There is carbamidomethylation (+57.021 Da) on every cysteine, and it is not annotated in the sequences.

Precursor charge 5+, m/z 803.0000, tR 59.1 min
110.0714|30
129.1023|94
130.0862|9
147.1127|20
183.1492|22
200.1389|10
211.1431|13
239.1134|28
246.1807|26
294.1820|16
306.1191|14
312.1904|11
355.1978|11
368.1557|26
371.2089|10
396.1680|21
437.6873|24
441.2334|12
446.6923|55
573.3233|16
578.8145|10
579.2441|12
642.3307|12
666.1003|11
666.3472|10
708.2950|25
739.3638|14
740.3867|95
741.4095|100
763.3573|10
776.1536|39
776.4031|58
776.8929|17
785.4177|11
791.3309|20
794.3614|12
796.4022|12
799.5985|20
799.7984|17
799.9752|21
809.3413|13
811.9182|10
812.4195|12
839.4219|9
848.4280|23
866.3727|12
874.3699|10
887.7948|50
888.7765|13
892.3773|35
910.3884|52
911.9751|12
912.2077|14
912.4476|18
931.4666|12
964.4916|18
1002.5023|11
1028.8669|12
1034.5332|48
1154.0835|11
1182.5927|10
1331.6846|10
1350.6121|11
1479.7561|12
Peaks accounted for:
147.1127  y1 +K
246.1807  y2 +V
573.3233  y5 +PTE
741.4095  y7 +PA
371.2089  y7(2+)
578.8145  y11(2+)
1479.7561  y14 +PPE
740.3867  y14(2+)
848.4280  y16(2+) +SE
642.3307  y18(3+) +TK
1154.0835  y22(2+)
812.4195  y23(3+) +K
887.7948  y25(3+) +PE
964.4916  y27(3+) +TE
1034.5332  y29(3+) +PL
239.1134  b2 +HT
368.1557  b3 +E
579.2441  b5 +PN
708.2950  b6 +E
809.3413  b7 +T
910.3884  b8 +T
1350.6121  b12
129.1023  y1-H2O
130.0862  y1-NH3
796.4022  y15-NH3(2+)
839.4219  y16-H2O(2+)
791.3309  b7-H2O
396.1680  b7-H2O(2+)
892.3773  b8-H2O
446.6923  b8-H2O(2+)
799.5985  prec-NH3(5+)
183.1492  internal-PL-CO
200.1389  internal-AK
211.1431  internal-PL
294.1820  internal-TPL-H2O
312.1904  internal-TPL
355.1978  internal-PEK
441.2334  internal-PLTE
110.0714  immonium H
799.7984  prec-NH3(5+) iso1
Best hit: HTEPNETTPLTEPEKGPVETKSEPPESEAKPAPTEVK
Confidence: very strong
Runners-up: none found
Modified residues: none
Elemental formula: C173H276N44O65
Theoretical neutral mass: 4009.9644 Da
Precursor mass error: -0.2 ppm
Share of listed intensity explained: 73%
Cleavages seen: 18 of 36
Protein: Isoform 2 of Neural cell adhesion molecule 1 (Ncam1, P13595-2)
Residues: 796-832
Organism: Mus musculus
Neutral mass: 4009.964 Da

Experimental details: This sample is of Mus musculus origin. The sample: genotype: wild type; material: forebrain; extract: integral membrane fraction (carbonate-extracted); time: adult. Proteins were digested with trypsin.